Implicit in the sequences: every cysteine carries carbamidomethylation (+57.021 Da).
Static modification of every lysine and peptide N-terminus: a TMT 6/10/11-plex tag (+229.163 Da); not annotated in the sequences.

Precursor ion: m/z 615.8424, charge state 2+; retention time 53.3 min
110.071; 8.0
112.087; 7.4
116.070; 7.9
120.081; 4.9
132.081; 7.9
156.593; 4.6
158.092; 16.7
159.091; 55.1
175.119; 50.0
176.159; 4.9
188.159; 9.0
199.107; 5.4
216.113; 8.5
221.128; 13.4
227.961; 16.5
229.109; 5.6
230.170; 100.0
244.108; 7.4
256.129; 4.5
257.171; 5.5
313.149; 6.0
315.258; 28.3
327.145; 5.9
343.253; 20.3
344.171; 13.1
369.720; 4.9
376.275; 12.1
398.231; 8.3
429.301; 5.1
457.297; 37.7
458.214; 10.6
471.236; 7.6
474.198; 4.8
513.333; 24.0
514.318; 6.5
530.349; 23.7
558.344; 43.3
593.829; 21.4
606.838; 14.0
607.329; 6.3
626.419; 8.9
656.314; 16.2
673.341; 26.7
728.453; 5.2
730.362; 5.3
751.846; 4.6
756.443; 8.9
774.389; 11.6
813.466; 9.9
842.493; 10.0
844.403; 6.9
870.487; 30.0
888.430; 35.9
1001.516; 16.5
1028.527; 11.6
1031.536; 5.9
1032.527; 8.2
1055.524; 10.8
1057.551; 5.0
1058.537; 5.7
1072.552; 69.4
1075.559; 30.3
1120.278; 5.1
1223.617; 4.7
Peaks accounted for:
175.119	y1
673.341	y6
774.389	y7
888.430	y8
343.253	b1
457.297	b2
558.344	b3
756.443	b5
813.466	b6
870.487	b7
158.092	y1-NH3
344.171	y2-NH3
458.214	y4-NH3
656.314	y6-NH3
315.258	a1
429.301	a2
530.349	a3
728.453	a5
842.493	a7
606.838	prec-H2O²⁺
607.329	prec-NH3²⁺
199.107	internal TP
216.113	internal GW-CO
244.108	internal GW
256.129	internal PTG
313.149	internal NTP
112.087	immonium R-NH3
159.091	immonium W
230.170	intact tag
Proposed peptides: {"LNTPTGGWR": 0.99}
Formula: C52[13C]4H88N15[15N]O15
Monoisotopic mass: 1229.6720 Da
Mass error: -1.4 ppm
Explained intensity: 62%
Bonds covered: 7 of 8
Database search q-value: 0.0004
Residues the ladder does not order: P4-T5

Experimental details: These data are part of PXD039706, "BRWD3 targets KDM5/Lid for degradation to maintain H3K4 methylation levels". Species: Drosophila melanogaster. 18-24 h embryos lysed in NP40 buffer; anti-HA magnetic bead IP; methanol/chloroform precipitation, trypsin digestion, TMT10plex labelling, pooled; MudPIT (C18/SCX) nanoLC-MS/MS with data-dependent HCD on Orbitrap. Sample conditions: material: embryos; time: 18-24 h after egg laying; extract: anti-HA immunoprecipitation; mixed conditions: BRWD3-HA IP and Oregon-R control IP, 3 replicates each. The sample was digested using trypsin. Which instrument and fragmentation? Orbitrap Fusion and HCD.